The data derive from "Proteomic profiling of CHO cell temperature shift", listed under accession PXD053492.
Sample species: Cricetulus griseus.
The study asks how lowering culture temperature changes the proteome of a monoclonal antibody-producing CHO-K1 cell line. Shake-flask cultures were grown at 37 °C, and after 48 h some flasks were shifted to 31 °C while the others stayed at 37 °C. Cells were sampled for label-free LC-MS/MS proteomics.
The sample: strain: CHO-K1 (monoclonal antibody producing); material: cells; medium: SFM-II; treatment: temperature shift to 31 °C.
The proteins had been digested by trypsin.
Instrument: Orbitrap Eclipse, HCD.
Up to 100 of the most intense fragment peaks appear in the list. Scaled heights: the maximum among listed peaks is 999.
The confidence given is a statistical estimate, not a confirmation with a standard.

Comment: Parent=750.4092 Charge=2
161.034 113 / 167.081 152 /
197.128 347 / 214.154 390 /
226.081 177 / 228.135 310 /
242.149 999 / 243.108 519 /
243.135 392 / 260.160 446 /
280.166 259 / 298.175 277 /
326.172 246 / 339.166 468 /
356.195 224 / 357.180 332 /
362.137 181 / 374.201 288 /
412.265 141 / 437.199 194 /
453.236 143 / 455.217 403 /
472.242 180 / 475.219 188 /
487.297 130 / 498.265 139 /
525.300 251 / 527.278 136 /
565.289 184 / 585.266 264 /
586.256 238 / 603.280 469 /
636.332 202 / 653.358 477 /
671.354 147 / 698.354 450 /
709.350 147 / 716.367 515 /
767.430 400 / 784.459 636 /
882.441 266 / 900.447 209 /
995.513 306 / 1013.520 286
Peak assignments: y2 = 260.160; y3 = 374.201; y4 = 487.297; y7 = 784.459; b2 = 242.149; b4 = 472.242; b5 = 603.280; b6 = 716.367; b8 = 900.447; b9 = 1013.520; y2-NH3 = 243.135; y3-H2O = 356.195; y3-NH3 = 357.180; y7-NH3 = 767.430; b3-NH3 = 326.172; b4-NH3 = 455.217; b5-H2O = 585.266; b5-NH3 = 586.256; b6-H2O = 698.354; b8-H2O = 882.441; b9-H2O = 995.513; a2 = 214.154; internal LN = 228.135; internal NQ = 243.108; internal LPS-H2O = 280.166; internal LPS = 298.175; internal TEM = 362.137; internal LTEM = 475.219; internal PSILN = 525.300; internal PSILNQ = 653.358
Rank 1: QLTEMLPSILNQL - very high
Precursor mass error: -1.8 ppm | Share of listed intensity explained: 80% | Backbone bonds with an ion: 8 of 12 | Precursor neutral mass: 1498.804 Da | Cleavage: one end was not made by the enzyme